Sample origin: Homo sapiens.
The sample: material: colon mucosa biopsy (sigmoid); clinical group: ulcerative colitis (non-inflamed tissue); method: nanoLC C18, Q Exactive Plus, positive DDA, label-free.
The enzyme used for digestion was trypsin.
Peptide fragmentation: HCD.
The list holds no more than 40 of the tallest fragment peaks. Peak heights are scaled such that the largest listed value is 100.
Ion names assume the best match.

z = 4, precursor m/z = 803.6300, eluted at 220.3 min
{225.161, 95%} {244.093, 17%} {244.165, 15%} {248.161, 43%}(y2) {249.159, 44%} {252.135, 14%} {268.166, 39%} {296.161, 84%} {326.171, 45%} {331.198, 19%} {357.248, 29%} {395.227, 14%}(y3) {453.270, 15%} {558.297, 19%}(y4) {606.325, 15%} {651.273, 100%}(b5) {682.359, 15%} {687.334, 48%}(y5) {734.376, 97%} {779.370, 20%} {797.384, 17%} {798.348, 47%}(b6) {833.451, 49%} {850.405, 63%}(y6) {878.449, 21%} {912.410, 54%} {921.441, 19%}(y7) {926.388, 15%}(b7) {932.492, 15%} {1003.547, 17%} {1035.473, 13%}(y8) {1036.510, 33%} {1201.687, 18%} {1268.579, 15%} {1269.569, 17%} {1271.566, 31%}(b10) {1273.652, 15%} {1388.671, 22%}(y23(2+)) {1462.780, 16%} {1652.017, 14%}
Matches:
* RYDSEFQTMLQHLQPTAENAYEYFTK via the M+1 peak (90%)
Modified residues: none; Backbone bonds with an ion: 12 of 25; Protein: Bcl-2 homologous antagonist/killer (BAK1, Q16611)